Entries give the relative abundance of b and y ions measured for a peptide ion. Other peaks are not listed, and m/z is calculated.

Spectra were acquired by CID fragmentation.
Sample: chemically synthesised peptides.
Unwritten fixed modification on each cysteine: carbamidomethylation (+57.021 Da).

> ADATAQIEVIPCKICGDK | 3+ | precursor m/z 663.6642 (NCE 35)
    187.071[6] "b2"
    240.100[18] "y4++"
    258.108[33] "b3"
    262.140[3] "y2"
    319.161[2] "y3"
    359.156[51] "b4"
    360.689[18] "y6++"
    430.193[39] "b5"
    479.192[13] "y4"
    489.231[239] "y8++"
    545.773[53] "y9++"
    558.252[30] "b6"
    592.276[16] "y5"
    671.336[9] "b7"
    716.370[197] "y12++"
    720.371[8] "y6"
    755.900[6] "b14++"
    780.400[348] "y13++"
    800.378[14] "b8"
    815.918[999] "y14++"
    864.426[18] "b16++"
    866.442[396] "y15++"
    880.402[14] "y7"
    899.447[25] "b9"
    901.961[682] "y16++"
    959.474[82] "y17++"
    977.454[59] "y8"
    1012.531[30] "b10"
    1090.538[5] "y9"
    1189.607[3] "y10"
    1269.614[1] "b12"
    1318.649[1] "y11"
    1431.733[2] "y12"

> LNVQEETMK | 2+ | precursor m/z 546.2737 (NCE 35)
    228.134[517] "b2"
    278.153[37] "y2"
    327.203[230] "b3"
    379.201[125] "y3"
    383.176[21] "y6++"
    432.710[151] "y7++"
    455.261[107] "b4"
    489.732[83] "y8++"
    508.244[157] "y4"
    584.304[37] "b5"
    637.286[462] "y5"
    713.346[42] "b6"
    765.345[708] "y6"
    814.394[24] "b7"
    864.413[999] "y7"
    945.435[50] "b8"
    978.456[98] "y8"

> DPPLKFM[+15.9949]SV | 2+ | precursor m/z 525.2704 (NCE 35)
    205.118[110] "y2"
    213.087[250] "b2"
    276.163[1] "b5++"
    310.140[68] "b3"
    349.697[2] "b6++"
    352.154[26] "y3"
    419.231[841] "y7++"
    423.215[150] "b7++"
    423.224[150] "b4"
    466.731[207] "b8++"
    467.757[545] "y8++"
    499.222[76] "y4"
    551.319[49] "b5"
    627.317[113] "y5"
    698.387[24] "b6"
    740.401[85] "y6"
    837.454[999] "y7"
    845.423[222] "b7"
    932.455[53] "b8"
    934.507[1] "y8"

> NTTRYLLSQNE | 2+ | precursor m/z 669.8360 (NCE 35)
    216.098[47] "b2"
    262.103[232] "y2"
    317.146[10] "b3"
    375.201[11] "b6++"
    390.162[63] "y3"
    431.743[7] "b7++"
    473.247[134] "b4"
    475.259[14] "b8++"
    477.194[475] "y4"
    511.767[10] "y8++"
    539.288[177] "b9++"
    562.291[37] "y9++"
    590.278[590] "y5"
    596.309[443] "b10++"
    612.815[46] "y10++"
    636.310[101] "b5"
    703.362[92] "y6"
    749.394[760] "b6"
    862.478[999] "b7"
    866.425[110] "y7"
    949.510[205] "b8"
    1022.527[47] "y8"
    1077.569[599] "b9"
    1123.574[74] "y9"
    1191.612[11] "b10"

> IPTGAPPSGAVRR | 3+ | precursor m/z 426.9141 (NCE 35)
    166.114[3] "y2++"
    175.119[59] "y1"
    211.144[202] "b2"
    215.648[6] "y3++"
    251.166[25] "y4++"
    312.192[57] "b3"
    323.193[17] "y6++"
    331.220[21] "y2"
    369.213[129] "b4"
    371.720[30] "y7++"
    420.246[455] "y8++"
    430.288[3] "y3"
    440.250[43] "b5"
    455.764[86] "y9++"
    484.275[418] "y10++"
    501.326[24] "y4"
    534.799[999] "y11++"
    537.303[111] "b6"
    552.812[38] "b12++"
    558.347[17] "y5"
    583.325[528] "y12++"
    634.356[17] "b7"
    645.379[5] "y6"
    721.388[5] "b8"
    742.432[1] "y7"
    778.409[3] "b9"
    839.485[1] "y8"
    849.446[5] "b10"

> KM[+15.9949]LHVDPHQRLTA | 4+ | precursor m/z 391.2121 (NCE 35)
    138.572[1] "b2++"
    176.098[1] "b4+++"
    230.648[1] "y4++"
    247.464[1] "b6+++"
    274.824[1] "y7+++"
    276.138[3] "b2"
    294.677[1] "y5++"
    304.187[2] "y3"
    363.206[999] "y6++"
    370.692[877] "b6++"
    391.876[1] "y10+++"
    411.733[892] "y7++"
    419.218[3] "b7++"
    420.221[7] "b10+++"
    457.915[1] "b11+++"
    460.288[29] "y4"
    469.246[9] "y8++"
    478.582[10] "y12+++"
    487.747[18] "b8++"
    518.780[22] "y9++"
    526.281[33] "b4"
    587.310[1] "y10++"
    588.346[185] "y5"
    625.349[2] "b5"
    686.369[1] "b11++"
    717.370[1] "y12++"
    725.405[19] "y6"
    740.376[8] "b6"
    822.458[1] "y7"
    837.429[1] "b7"

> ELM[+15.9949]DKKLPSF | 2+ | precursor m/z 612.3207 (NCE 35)
    243.134[33] "b2"
    253.118[127] "y2"
    350.171[999] "y3"
    360.226[23] "y6++"
    381.197[7] "b6++"
    390.169[54] "b3"
    417.740[22] "y7++"
    437.739[8] "b7++"
    463.255[217] "y4"
    486.265[49] "b8++"
    491.257[570] "y8++"
    505.196[52] "b4"
    529.781[381] "b9++"
    547.799[673] "y9++"
    591.350[222] "y5"
    633.291[23] "b5"
    719.445[545] "y6"
    761.386[192] "b6"
    834.472[199] "y7"
    874.470[679] "b7"
    971.523[11] "b8"
    981.507[85] "y8"
    1058.555[7] "b9"

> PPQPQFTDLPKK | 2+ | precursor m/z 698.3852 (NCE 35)
    275.208[44] "y2"
    323.171[87] "b3"
    351.213[1] "y6++"
    372.261[190] "y3"
    420.224[4] "b4"
    424.747[3] "y7++"
    485.345[591] "y4"
    488.777[3] "y8++"
    537.303[26] "y9++"
    548.283[36] "b5"
    600.372[19] "y5"
    601.332[23] "y10++"
    625.332[18] "b11++"
    649.859[215] "y11++"
    701.419[8] "y6"
    796.399[41] "b7"
    848.488[56] "y7"
    911.426[999] "b8"
    976.546[11] "y8"
    1024.510[518] "b9"
    1073.599[375] "y9"
    1121.563[7] "b10"
    1201.658[20] "y10"
    1249.658[150] "b11"
    1298.710[15] "y11"

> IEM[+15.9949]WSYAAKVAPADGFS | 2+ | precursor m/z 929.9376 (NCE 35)
    310.140[2] "y3"
    390.169[13] "b3"
    425.167[14] "y4"
    446.232[3] "y9++"
    496.204[5] "y5"
    517.269[2] "y11++"
    576.249[26] "b4"
    593.257[750] "y6"
    598.294[2] "b10++"
    633.813[8] "b11++"
    663.281[21] "b5"
    664.294[188] "y7"
    682.339[6] "b12++"
    717.858[5] "b13++"
    735.357[3] "y14++"
    763.362[57] "y8"
    775.371[71] "b14++"
    803.882[54] "b15++"
    826.344[53] "b6"
    873.396[30] "y16++"
    877.416[236] "b16++"
    891.457[120] "y9"
    897.381[100] "b7"
    962.494[97] "y10"
    968.418[125] "b8"
    1033.531[113] "y11"
    1096.513[45] "b9"
    1195.582[242] "b10"
    1196.595[162] "y12"
    1266.619[999] "b11"
    1283.627[49] "y13"
    1363.672[10] "b12"
    1434.709[37] "b13"
    1469.706[22] "y14"
    1549.736[20] "b14"
    1606.757[6] "b15"
    1616.741[3] "y15"